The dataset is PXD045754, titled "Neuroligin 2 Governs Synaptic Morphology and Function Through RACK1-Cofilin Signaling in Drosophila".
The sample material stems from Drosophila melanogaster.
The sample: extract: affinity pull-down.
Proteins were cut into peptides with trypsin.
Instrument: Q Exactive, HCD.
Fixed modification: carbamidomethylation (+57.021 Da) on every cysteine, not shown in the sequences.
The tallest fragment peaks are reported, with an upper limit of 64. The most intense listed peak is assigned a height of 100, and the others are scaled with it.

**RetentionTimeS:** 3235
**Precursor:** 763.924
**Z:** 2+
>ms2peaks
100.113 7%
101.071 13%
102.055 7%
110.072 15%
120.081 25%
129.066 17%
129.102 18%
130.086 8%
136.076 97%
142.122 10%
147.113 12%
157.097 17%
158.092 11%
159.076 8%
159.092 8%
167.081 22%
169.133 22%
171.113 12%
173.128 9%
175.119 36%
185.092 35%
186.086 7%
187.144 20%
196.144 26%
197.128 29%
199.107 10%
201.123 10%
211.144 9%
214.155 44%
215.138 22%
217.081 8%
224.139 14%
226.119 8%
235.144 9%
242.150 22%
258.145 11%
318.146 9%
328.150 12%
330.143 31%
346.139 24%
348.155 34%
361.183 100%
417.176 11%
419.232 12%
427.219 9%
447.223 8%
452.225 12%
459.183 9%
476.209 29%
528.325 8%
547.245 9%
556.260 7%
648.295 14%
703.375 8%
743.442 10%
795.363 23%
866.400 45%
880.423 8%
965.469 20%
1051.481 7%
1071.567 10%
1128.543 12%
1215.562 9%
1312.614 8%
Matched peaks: y1 at 147.113, y9 at 1071.567, b2 at 242.150, y1-H2O at 129.102, y1-NH3 at 130.086, y2-NH3 at 258.145, b2-H2O at 224.139, a1 at 101.071, a2 at 214.155, immonium E at 102.055
Peptide call: QILTPTEVEQLQK [fairly high, 90%]
Intensity explained: 14%
Observed mass: 1525.833 Da
Stretches of unproven order: Q1-I2, L3-T4, P5-Q12
Another precursor seems to contribute: ITPSYVAFTADGER (2+), giving y1 at 175.119, b2 at 215.138, y3 at 361.183, y4 at 476.209, y5 at 547.245, y6 at 648.295, y7 at 795.363, y8 at 866.400, y9 at 965.469, y11 at 1215.562, y12 at 1312.614